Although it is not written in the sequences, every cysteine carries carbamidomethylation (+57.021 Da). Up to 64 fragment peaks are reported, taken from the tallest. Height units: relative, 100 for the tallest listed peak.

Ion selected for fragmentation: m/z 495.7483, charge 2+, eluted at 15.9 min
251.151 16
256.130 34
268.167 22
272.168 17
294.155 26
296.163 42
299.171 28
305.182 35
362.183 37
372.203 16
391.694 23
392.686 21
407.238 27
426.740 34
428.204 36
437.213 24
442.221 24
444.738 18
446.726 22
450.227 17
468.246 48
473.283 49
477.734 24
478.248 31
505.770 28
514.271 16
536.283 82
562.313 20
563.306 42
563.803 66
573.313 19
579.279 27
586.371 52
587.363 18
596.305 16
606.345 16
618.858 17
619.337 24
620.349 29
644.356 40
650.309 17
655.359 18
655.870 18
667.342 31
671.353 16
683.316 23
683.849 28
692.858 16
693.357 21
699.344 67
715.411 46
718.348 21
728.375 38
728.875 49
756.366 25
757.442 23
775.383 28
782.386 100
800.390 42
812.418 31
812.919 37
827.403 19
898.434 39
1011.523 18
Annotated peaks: 294.155 = b3, 391.694 = b7-H2O²⁺, 407.238 = b4, 437.213 = internal-HGLE, 442.221 = b8-H2O²⁺, 536.283 = b5, 671.353 = a6, 699.344 = b6, 782.386 = b7-H2O, 800.390 = b7
Peptide call: VHGLEYTTA 0.95
Mods: none; Theoretical neutral mass: 989.4818 Da; Precursor error: +0.2 ppm; Matched intensity: 22%; Protein match: Adenylate cyclase (MXAN_3956, Q1D5D7); Organism: Myxococcus xanthus; Precursor neutral mass: 989.482 Da

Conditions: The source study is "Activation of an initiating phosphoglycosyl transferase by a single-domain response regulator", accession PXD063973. Material from Myxococcus xanthus DK 1622 was analysed. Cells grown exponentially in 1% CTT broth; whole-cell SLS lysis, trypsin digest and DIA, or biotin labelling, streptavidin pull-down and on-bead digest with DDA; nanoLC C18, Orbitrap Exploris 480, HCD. Sample conditions: strain: DK1622 background; material: cells. Digestion: trypsin. For these measurements the instrument was Orbitrap Exploris 480 and fragmentation was done by HCD.